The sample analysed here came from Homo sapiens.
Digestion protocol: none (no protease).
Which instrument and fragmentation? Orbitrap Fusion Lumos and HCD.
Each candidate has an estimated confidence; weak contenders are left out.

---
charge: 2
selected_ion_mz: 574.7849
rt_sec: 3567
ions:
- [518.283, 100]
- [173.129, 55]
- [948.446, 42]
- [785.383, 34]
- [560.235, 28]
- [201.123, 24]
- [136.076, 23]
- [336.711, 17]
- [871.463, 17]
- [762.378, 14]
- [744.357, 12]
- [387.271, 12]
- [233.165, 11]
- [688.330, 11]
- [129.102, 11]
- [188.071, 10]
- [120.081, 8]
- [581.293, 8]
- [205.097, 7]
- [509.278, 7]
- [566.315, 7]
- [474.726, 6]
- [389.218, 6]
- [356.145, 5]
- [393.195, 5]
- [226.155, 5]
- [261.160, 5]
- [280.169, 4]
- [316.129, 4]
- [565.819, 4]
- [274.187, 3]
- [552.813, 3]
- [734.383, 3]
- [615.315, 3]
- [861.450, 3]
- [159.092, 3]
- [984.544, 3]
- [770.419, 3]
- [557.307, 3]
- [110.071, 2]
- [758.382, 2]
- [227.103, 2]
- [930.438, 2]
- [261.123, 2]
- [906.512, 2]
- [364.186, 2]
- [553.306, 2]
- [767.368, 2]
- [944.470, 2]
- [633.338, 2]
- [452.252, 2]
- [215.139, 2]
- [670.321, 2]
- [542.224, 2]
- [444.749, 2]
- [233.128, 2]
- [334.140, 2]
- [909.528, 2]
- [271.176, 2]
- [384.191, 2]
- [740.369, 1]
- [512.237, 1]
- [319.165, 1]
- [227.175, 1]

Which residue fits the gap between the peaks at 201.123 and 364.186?
Here the gap is 163.063, a match for tyrosine (Y) with its residue mass of 163.063.

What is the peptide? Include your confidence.
* TVYPKPEEW (confidence 99%)

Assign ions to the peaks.
immonium Y (136.08), immonium W (159.09), a(2) (173.13), b(2) (201.12), y(1) (205.10), int. PK (226.16), int. PE (227.10), int. YP-CO (233.13), int. YP (261.12), y(2)-H2O (316.13), y(2) (334.14), int. PEE (356.15), b(3) (364.19), y(6)-H2O^2+ (384.19), int. YPK (389.22), y(6)^2+ (393.20), int. PKPE (452.25), y(7)^2+ (474.73), y(4)-H2O (542.22), y(4) (560.24), int. PKPEE (581.29), y(5)-H2O (670.32), y(5) (688.33), y(6)-H2O (767.37), y(6) (785.38), y(7)-H2O (930.44), b(8) (944.47), y(7) (948.45)

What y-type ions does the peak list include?
y1, y2, y4, y5, y6 and y7.

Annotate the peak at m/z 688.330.
Peak at m/z 688.330, assigned y(5): the last 5 residues (KPEEW), charge 1+.